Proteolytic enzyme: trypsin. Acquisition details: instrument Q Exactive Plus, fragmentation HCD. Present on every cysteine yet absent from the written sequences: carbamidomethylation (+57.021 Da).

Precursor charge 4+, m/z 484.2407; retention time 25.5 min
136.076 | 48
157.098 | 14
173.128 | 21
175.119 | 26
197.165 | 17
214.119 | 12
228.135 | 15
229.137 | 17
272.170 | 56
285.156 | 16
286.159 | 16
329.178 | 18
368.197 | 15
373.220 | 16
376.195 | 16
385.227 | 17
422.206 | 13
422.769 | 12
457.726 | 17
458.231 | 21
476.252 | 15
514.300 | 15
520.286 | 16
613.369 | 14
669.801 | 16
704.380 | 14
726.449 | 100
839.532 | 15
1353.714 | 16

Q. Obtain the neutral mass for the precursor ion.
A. The neutral mass is 1932.934 Da, from (m/z − 1.00728) × 4.

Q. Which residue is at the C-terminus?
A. The residue is arginine (R).

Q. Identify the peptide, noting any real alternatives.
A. KFAELSNETAGEHFTPR - confident

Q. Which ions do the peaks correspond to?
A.
175.119	y1
272.170	y2
329.178	y5(2+)
373.220	y3
422.206	y7(2+)
457.726	y8(2+)
458.231	b4-18
476.252	b4
520.286	y4

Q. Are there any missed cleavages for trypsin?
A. Missed after K1; count 1.

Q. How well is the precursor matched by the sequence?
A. Calc. m/z 484.2405, error +0.4 ppm.